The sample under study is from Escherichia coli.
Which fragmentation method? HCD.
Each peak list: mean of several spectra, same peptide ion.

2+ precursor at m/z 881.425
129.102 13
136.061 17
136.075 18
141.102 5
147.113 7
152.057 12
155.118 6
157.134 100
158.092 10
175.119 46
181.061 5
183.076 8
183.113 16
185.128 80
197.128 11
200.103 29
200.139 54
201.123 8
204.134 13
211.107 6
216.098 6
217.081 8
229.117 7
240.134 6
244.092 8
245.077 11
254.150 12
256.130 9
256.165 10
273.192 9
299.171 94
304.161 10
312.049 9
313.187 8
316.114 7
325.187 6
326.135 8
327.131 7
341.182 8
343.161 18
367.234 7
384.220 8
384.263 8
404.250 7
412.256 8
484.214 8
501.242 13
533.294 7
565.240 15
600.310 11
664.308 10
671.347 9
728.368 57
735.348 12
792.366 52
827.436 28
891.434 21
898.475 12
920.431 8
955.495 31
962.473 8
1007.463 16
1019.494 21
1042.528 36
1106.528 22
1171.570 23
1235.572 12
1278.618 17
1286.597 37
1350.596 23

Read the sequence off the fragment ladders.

Since the precursor at m/z 881.425 has charge 2+, its neutral mass is 1760.835 Da.

y series from the C-terminal end, starting value H2O + H+ (19.018):
y1 175.119: +156.101 = R
y2 304.161: +129.042 = E
y4 565.240: +261.079 = tentatively M(+15.99) + N, order unknown
y5 664.308: +99.068 = V
y6 735.348: +71.040 = A
y7 792.366: +57.018 = G
y8 891.434: +99.068 = V
y9 962.473: +71.039 = A
y10 1019.494: +57.021 = G
y11 1106.528: +87.034 = S
y12 1235.572: +129.044 = E
y13 1350.596: +115.024 = D
Going from the last y ion to the whole peptide (MH+): 411.25 = a gap of unknown composition

b series read N-terminus first; origin at a proton (1.007):
b2 185.128: +184.121 = tentatively A + L/I, order unknown
b3 299.171: +114.043 = N
b4 412.256: +113.085 = L/I

Combined: (184.121 Da)NLDESGAVGAV(261.079 Da)ER. These steps give only the mass of each gap. L is written for L/I.

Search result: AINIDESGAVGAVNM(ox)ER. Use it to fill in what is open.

184.121: AI, 184.121 by calculation
261.079: NM(ox), 261.078 by calculation
The whole peptide comes to 1760.836 Da, against 1760.835 measured.

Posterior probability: 0.99
Fragment matches: 175.119 -> y(1) | 304.161 -> y(2) | 565.240 -> y(4) | 664.308 -> y(5) | 735.348 -> y(6) | 792.366 -> y(7) | 891.434 -> y(8) | 962.473 -> y(9) | 1019.494 -> y(10) | 1106.528 -> y(11) | 1235.572 -> y(12) | 1350.596 -> y(13) | 185.128 -> b(2) | 299.171 -> b(3) | 412.256 -> b(4) | 158.092 -> y(1)-NH3 | 600.310 -> y(5)-CH4SO | 671.347 -> y(6)-CH4SO | 728.368 -> y(7)-CH4SO | 827.436 -> y(8)-CH4SO | 898.475 -> y(9)-CH4SO | 955.495 -> y(10)-CH4SO | 501.242 -> y(10)-H2O^2 | 1042.528 -> y(11)-CH4SO | 1171.570 -> y(12)-CH4SO | 1286.597 -> y(13)-CH4SO | 157.134 -> a(2) | 384.263 -> a(4) | 201.123 -> ID-CO internal | 216.098 -> SGA internal | 217.081 -> ES internal | 229.117 -> ID internal | 245.077 -> DE internal | 343.161 -> NID internal